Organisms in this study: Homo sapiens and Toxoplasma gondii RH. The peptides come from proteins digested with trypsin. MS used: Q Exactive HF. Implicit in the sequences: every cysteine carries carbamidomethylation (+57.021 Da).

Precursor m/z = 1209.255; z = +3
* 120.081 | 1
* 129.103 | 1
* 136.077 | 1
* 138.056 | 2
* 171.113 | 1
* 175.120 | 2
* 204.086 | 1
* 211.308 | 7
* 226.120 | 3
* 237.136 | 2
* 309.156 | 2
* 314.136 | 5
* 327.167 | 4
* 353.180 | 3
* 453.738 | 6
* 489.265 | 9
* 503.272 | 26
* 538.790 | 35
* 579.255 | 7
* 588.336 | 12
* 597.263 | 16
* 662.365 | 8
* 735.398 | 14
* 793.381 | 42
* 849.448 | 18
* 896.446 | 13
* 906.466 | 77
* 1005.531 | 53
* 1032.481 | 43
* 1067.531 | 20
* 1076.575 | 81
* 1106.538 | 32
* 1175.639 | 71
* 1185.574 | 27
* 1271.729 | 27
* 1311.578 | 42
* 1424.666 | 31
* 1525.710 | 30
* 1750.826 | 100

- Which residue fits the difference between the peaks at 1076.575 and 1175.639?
  Measured gap 99.064 versus residue mass 99.068: a match to valine (V).

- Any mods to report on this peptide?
  Negative.

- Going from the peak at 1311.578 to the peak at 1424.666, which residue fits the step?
  For a gap of 113.088, the match is leucine or isoleucine (L/I), with residue mass 113.084.

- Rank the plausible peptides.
  1. VHSEGSPVIVAVVNSSPTDPQTIEDSMNFVDNLK: 90%

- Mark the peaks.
  y15 1750.826
b11 1076.575
b9 906.466
b12 1175.639
b10 1005.531
y18++ 1032.481
b8 793.381
y11 1311.578
b11++ 538.790
y12 1424.666
y13 1525.710
b10++ 503.272
y9 1067.531
y7 849.448
b6 597.263
y6 735.398
y5 588.336
y4 489.265
b6-H2O 579.255
b9++ 453.738
int(PTD) 314.136
int(PQT) 327.167
int(PQ) 226.120
b2 237.136
int(PQT-H2O) 309.156
int(VA) 171.113
imm. F 120.081
y1-H2O 129.103